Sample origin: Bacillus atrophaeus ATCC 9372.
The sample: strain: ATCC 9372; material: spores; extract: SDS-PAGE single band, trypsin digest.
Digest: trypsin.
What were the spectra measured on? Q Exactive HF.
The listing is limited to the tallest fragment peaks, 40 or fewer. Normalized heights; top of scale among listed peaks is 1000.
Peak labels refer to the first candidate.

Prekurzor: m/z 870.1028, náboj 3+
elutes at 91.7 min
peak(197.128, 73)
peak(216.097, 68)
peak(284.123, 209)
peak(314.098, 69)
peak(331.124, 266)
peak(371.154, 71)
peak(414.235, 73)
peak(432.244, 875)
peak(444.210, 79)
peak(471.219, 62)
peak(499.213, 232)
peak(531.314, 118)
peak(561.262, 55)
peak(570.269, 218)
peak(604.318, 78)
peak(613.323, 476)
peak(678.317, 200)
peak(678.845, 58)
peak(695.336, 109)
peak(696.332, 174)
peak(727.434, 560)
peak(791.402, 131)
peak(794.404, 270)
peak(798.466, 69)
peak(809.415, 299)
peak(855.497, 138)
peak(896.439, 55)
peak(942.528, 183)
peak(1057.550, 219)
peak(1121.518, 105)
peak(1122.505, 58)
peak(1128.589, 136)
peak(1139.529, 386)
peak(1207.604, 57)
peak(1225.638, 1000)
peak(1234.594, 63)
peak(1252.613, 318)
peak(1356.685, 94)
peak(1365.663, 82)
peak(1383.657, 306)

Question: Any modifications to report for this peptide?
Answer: Nope.

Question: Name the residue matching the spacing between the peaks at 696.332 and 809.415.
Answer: The gap is 113.083, which matches leucine or isoleucine (L/I), residue mass 113.084.

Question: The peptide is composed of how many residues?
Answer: 25 residues in total.

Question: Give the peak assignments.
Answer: 1225.638 = y13+, 432.244 = y4+, 727.434 = y7+, 613.323 = y13++, 1139.529 = b10+, 1252.613 = b11+, 1383.657 = b12+, 809.415 = b7+, 331.124 = internal SQD, 499.213 = internal PADSGA, 1057.550 = y11+, 570.269 = b10++, 284.123 = internal PAD, 678.317 = b6-H2O+, 942.528 = y10+, 696.332 = b6+, 855.497 = y9+, 1128.589 = y12+, 791.402 = b7-H2O+, 531.314 = y5+, 1121.518 = b10-H2O+, 1356.685 = y14+, 444.210 = internal ISQD, 604.318 = y13-H2O++, 414.235 = y4-H2O+, 197.128 = internal PV, 371.154 = internal PADS, 798.466 = y8+, 216.097 = internal SQ, 1234.594 = b11-H2O+, 678.845 = y14++, 1122.505 = b10-NH3+, 896.439 = b8+, 561.262 = b10-H2O++

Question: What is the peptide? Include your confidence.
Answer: EQHTSIISQDLMPADSGAPVVPSTK
Confidence: 0.99

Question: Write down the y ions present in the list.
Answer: y4, y5, y7, y8, y9, y10, y11, y12, y13 and y14.

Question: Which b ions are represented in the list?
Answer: b6, b7, b8, b10, b11 and b12.

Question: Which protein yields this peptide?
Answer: Dihydroxyacetone/glyceraldehyde kinase (BATR1942_05715, A0ABM5LWF2), residues 314 to 338.

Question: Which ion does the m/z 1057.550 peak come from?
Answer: For m/z 1057.550, the assignment is y11+: the last 11 residues (DSGAPVVPSTK), charge 1+.